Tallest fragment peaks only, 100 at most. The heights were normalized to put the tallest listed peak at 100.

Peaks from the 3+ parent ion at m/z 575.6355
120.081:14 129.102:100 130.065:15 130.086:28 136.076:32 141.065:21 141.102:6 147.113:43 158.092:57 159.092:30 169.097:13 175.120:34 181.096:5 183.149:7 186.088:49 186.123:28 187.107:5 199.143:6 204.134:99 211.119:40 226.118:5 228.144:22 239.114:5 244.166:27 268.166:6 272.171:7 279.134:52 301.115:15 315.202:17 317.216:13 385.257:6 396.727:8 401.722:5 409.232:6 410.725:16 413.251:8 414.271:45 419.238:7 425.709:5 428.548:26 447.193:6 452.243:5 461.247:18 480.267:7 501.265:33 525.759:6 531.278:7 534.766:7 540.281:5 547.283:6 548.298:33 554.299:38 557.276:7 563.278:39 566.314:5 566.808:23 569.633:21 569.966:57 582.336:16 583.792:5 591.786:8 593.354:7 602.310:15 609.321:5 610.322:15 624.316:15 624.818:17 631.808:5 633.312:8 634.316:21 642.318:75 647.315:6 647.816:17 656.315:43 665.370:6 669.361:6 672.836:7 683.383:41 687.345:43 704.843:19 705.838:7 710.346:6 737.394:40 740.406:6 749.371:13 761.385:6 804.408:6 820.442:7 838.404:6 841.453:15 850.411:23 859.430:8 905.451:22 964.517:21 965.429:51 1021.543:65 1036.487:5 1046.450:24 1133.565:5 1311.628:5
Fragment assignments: 129.102 [y1-H2O], 130.086 [y1-NH3], 147.113 [y1], 159.092 [immonium W], 186.123 [y2-H2O], 187.107 [y2-NH3], 204.134 [y2], 211.119 [b2-NH3], 228.144 [b2], 268.166 [int PLG], 317.216 [y3], 401.722 [b8-H2O++], 410.725 [b8++], 414.271 [y4], 452.243 [b9-H2O++], 461.247 [b9++], 525.759 [b10-H2O++], 534.766 [b10++], 554.299 [precursor-CH4SO+++], 563.278 [b11++], 569.633 [precursor-H2O+++], 582.336 [b6], 647.315 [b12-H2O++], 656.315 [b12++], 665.370 [b7-H2O], 683.383 [b7], 704.843 [b13++], 740.406 [y7-CH4SO], 761.385 [b14++], 804.408 [y7], 820.442 [b8], 841.453 [y8-CH4SO], 905.451 [y8], 1311.628 [b12]
Sequence: ARPGTVTHTM(ox)GWPLGK (confident, 99%)
Modified residues: oxidation on M10
Chemical formula: C76H121N23O21S
Monoisotopic mass: 1723.8828 Da
Share of listed intensity explained: 41%
Protein: Electron transfer flavoprotein-ubiquinone oxidoreductase (Pden_0425, A1AZ45)
Species: Paracoccus denitrificans
Precursor neutral mass: 1723.885 Da
Residues whose order the peaks leave open: A1-R2, P3-V6
Probably mixed in: NADYWGEAPK [z=2] - 186.088 [b2], 244.166 [y2], 301.115 [b3], 315.202 [y3], 501.265 [y5], 687.345 [y6], 850.411 [y7], 965.429 [y8]

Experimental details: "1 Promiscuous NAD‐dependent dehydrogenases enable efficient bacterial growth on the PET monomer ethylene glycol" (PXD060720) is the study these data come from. The sample was obtained from Paracoccus denitrificans SD1. Protease used: trypsin. Run on Orbitrap Exploris 480, fragmented with HCD.